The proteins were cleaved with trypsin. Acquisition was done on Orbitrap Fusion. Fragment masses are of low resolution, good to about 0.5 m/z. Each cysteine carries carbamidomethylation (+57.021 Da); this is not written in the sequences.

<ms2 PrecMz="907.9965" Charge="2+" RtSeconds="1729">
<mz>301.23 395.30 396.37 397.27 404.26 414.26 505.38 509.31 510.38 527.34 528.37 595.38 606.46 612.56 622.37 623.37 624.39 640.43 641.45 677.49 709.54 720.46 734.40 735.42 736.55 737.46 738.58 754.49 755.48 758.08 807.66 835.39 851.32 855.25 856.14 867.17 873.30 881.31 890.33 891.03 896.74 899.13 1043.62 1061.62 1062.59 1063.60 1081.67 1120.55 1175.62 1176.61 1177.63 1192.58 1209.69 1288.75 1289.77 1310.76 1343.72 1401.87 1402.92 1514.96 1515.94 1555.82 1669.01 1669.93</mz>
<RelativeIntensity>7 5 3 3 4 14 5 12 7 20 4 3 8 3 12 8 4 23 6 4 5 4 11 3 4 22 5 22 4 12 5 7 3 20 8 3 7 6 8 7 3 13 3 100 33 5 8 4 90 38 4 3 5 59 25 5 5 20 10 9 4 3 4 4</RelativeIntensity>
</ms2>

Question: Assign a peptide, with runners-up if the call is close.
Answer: NSVLIINPETGATTGSLK (very strong)

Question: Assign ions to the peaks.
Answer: 404.26 -> y4 | 505.38 -> y5 | 606.46 -> y6 | 677.49 -> y7 | 734.40 -> y8 | 1061.62 -> y11 | 1175.62 -> y12 | 1288.75 -> y13 | 1401.87 -> y14 | 1514.96 -> y15 | 758.08 -> y15^2+ | 807.66 -> y16^2+ | 301.23 -> b3 | 414.26 -> b4 | 527.34 -> b5 | 640.43 -> b6 | 754.49 -> b7 | 1081.67 -> b10 | 1209.69 -> b12 | 1310.76 -> b13 | 1555.82 -> b16 | 1669.01 -> b17 | 1043.62 -> y11-H2O | 509.31 -> b5-H2O | 622.37 -> b6-H2O | 736.55 -> b7-H2O | 737.46 -> b7-NH3 | 1192.58 -> b12-NH3 | 612.56 -> a6 | 899.13 -> p-H2O^2+ | 528.37 -> b5 isotope | 641.45 -> b6 isotope | 735.42 -> y8 isotope | 738.58 -> b7-NH3 isotope | 755.48 -> b7 isotope | 1062.59 -> y11 isotope | 1176.61 -> y12 isotope | 1289.77 -> y13 isotope | 1402.92 -> y14 isotope | 1515.94 -> y15 isotope | 1669.93 -> b17 isotope

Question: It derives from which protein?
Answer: Peptidase S8/S53 domain-containing protein (B2M23_13750, A0AAC9QW08), residues 932 to 949; the same sequence is also encoded elsewhere (other genes: 1).

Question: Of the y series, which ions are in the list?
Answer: y4, y5, y6, y7, y8, y11, y12, y13, y14, y15 and y16.